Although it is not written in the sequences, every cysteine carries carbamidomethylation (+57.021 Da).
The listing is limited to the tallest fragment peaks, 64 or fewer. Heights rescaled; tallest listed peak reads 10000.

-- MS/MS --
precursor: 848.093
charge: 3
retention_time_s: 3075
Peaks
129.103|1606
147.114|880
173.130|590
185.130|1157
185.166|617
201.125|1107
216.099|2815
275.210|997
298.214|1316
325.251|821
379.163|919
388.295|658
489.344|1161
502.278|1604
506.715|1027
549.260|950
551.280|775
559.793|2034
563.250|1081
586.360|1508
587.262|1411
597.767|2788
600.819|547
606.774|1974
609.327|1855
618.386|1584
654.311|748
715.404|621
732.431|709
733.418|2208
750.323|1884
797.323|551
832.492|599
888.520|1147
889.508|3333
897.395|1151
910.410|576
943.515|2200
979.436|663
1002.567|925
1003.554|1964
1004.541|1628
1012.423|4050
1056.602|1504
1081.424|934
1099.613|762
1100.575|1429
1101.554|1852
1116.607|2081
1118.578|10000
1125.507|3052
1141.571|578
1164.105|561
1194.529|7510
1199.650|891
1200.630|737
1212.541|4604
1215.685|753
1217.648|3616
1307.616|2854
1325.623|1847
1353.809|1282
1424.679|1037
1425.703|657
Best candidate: SQYAHYFDLSLVN(deam)NGVDETLKK
How sure: low
Other candidates: SQYAHYFDLSLVNN(deam)GVDETLKK (low)
The doubt is over which residue is modified.
Fragment ions, taking the likeliest candidate:
y1-H2O 129.103
y1 147.114
int(LS-CO) 173.130
int(LS) 201.125
b2 216.099
y2 275.210
b3 379.163
y3 388.295
y4 489.344
y9++ 502.278
b8++ 506.715
y10-NH3++ 551.280
y10++ 559.793
b5 587.262
b10-H2O++ 597.767
y11-NH3++ 600.819
b10++ 606.774
y11++ 609.327
y5 618.386
b11-H2O++ 654.311
y6-H2O 715.404
y6 733.418
b6 750.323
y7 832.492
y8 889.508
b7 897.395
y9 1003.554
b8 1012.423
y10-H2O 1100.575
y10-NH3 1101.554
y10 1118.578
b9 1125.507
b10-H2O 1194.529
y11-NH3 1200.630
b10 1212.541
y11 1217.648
b11-H2O 1307.616
b11 1325.623

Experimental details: The sample derives from Homo sapiens. Proteolysis was carried out with trypsin. For these spectra the fragmentation method was HCD.